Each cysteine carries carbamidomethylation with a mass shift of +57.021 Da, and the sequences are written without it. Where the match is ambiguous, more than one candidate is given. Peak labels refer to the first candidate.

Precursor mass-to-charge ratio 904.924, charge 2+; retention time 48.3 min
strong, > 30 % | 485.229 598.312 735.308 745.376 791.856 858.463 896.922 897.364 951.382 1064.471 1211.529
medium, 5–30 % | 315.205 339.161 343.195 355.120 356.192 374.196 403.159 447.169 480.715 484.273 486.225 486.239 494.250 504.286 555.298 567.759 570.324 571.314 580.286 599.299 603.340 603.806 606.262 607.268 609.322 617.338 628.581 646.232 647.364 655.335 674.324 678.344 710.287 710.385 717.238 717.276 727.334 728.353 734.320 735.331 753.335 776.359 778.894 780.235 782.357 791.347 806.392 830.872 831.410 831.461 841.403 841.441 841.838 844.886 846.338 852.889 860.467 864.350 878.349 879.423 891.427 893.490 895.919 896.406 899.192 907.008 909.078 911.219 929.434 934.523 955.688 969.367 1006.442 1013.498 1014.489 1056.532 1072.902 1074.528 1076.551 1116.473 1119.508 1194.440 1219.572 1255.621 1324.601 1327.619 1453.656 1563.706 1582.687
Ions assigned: 1211.529 [y10], 598.312 [b5], 745.376 [b6], 485.229 [b4], 735.308 [y6], 1064.471 [y9], 951.382 [y8], 858.463 [b7], 864.350 [y7], 1453.656 [y12], 1324.601 [y11], 356.192 [b3], 484.273 [internal LQEI], 841.441 [b7-NH3], 791.347 [y13²⁺], 728.353 [b6-NH3], 1056.532 [b9-H2O], 896.406 [precursor-NH3²⁺], 1074.528 [b9], 846.338 [y7-H2O], 339.161 [b3-NH3], 782.357 [y13-H2O²⁺], 1563.706 [y13-H2O], 727.334 [y12²⁺], 606.262 [y5], 895.919 [precursor-H2O²⁺]
Match: NLQEIFLSEEENESK - very high, 99%
Modifications: none; Calculated mass: 1807.8476 Da; Share of listed intensity explained: 45%; Order taken from the database: N1-L2, E11-K15

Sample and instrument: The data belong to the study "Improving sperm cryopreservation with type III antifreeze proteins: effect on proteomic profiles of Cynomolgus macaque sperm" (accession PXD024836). The study asks how antifreeze protein III (AFP III) protects cynomolgus macaque sperm during cryopreservation. Sperm proteomes of three groups were compared: fresh sperm, sperm frozen-thawed without AFP III, and sperm frozen-thawed with 0.1 µg/ml AFP III. Experimental condition: organism: Macaca fascicularis; material: sperm. The digestion used trypsin. Spectra from timsTOF Pro.